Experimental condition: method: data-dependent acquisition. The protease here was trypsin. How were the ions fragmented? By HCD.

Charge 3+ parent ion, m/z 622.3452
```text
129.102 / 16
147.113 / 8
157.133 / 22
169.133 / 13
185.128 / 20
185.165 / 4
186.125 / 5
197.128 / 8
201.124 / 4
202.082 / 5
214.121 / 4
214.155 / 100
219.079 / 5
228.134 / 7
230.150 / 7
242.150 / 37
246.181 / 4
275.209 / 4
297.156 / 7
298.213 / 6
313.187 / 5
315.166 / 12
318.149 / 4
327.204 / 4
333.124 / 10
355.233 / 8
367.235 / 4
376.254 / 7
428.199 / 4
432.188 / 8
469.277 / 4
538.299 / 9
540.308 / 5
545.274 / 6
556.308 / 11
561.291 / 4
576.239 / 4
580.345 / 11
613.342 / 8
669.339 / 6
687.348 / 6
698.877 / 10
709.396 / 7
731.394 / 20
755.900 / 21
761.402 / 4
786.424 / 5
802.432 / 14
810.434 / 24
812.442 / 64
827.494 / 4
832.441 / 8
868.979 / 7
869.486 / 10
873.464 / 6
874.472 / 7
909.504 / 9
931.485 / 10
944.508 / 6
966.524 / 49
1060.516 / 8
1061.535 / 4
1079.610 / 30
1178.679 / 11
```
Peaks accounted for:
147.11,y1
275.21,y2
376.25,y3
580.35,y5
810.43,y7
909.50,y8
966.52,y9
1079.61,y10
540.31,y10++
1178.68,y11
698.88,y13++
755.90,y14++
812.44,y15++
868.98,y16++
242.15,b2
355.23,b3
469.28,b4
556.31,b5
687.35,b6
786.42,b7
129.10,y1-H2O
538.30,b5-H2O
669.34,b6-H2O
214.16,a2
201.12,VT internal
202.08,NS internal
219.08,SM internal
228.13,LN internal
230.15,TK internal
297.16,LNS-H2O internal
315.17,LNS internal
318.15,SMV internal
333.12,NSM internal
432.19,NSMV internal
869.49,y16++ iso1
Ranking:
1. (+57.02)-ALLNSMVIGVTEGFTKK - highly likely
Theoretical neutral mass: 1864.0128 Da
Mass error: +0.5 ppm
Matched intensity: 71%
Cleavages seen: 14 of 16
Order not shown by the fragments: T11-E12, G13-F14